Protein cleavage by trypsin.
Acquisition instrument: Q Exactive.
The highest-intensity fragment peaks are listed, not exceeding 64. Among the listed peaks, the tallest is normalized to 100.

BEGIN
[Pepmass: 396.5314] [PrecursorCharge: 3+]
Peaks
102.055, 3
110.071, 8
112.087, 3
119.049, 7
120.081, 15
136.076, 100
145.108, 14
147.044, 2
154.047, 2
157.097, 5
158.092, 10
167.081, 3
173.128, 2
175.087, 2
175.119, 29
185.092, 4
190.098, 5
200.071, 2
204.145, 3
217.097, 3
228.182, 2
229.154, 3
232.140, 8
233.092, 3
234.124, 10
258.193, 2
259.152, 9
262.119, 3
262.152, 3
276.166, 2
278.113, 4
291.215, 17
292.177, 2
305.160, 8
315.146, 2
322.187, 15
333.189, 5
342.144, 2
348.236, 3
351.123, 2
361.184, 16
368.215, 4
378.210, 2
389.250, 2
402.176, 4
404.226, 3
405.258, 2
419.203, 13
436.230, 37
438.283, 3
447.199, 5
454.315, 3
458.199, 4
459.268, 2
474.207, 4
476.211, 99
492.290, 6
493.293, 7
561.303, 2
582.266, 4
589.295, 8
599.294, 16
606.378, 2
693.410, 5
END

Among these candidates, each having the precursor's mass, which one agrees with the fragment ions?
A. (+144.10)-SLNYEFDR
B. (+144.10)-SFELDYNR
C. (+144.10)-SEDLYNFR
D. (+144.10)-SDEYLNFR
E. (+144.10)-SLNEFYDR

Pick C, (+144.10)-SEDLYNFR. b and y ions matched to peaks: 3 for A, 2 for B, 8 for C, 5 for D and 3 for E.

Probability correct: 99%
Marked peaks:
  102.055 imm E
  112.087 imm R-NH3
  120.081 imm F
  136.076 imm Y
  145.108 whole tag
  158.092 y1-NH3
  175.119 y1
  204.145 a1
  232.140 b1
  234.124 internal-NF-CO
  262.119 internal-NF
  278.113 internal-YN
  305.160 y2-NH3
  322.187 y2
  333.189 a2
  361.184 b2
  419.203 y3-NH3
  436.230 y3
  458.199 b3-H2O
  476.211 b3
  561.303 a4
  582.266 y4-NH3
  589.295 b4
  599.294 y4